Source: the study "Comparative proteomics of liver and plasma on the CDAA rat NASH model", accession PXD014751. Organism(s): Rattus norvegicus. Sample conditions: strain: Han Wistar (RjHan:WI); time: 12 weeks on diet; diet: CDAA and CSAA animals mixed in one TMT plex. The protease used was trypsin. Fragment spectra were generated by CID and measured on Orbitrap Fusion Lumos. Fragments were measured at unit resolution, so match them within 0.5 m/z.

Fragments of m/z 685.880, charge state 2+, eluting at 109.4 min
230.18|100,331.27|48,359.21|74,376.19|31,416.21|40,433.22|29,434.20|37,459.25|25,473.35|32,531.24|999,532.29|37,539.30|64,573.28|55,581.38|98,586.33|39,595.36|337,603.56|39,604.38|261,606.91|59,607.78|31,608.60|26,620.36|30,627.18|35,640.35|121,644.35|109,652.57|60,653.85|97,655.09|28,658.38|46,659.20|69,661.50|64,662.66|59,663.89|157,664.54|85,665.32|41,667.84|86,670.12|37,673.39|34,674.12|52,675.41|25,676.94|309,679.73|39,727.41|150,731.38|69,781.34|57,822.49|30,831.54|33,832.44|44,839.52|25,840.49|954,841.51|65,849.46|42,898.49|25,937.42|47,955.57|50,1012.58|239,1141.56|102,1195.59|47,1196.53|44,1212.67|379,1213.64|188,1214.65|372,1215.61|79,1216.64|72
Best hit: (+229.16)-EGDLSTK(+229.16)Y
Probability correct: 99%
Modified residues: a TMT 6/10/11-plex tag on the N-terminus and a TMT 6/10/11-plex tag on K7 | Chemical formula: C55[13C]8H101N11[15N]2O20 | Explained intensity: 53% | Bonds covered: 7 of 7 | Source protein: Protein-glutamine gamma-glutamyltransferase 2 (Tgm2, Q9WVJ6) | Specificity: one end was not made by the enzyme | Order taken from the database: none
Interpreted peaks: 331.27 (a1), 359.21 (b1), 416.21 (b2), 531.24 (b3), 532.29 (b3 iso1), 539.30 (y2), 595.36 (b7^2+), 640.35 (y3), 644.35 (b4), 676.94 (parent-H2O^2+), 727.41 (y4), 731.38 (b5), 822.49 (y5-H2O), 832.44 (b6), 840.49 (y5), 841.51 (y5 iso1), 937.42 (y6-H2O), 955.57 (y6), 1012.58 (y7)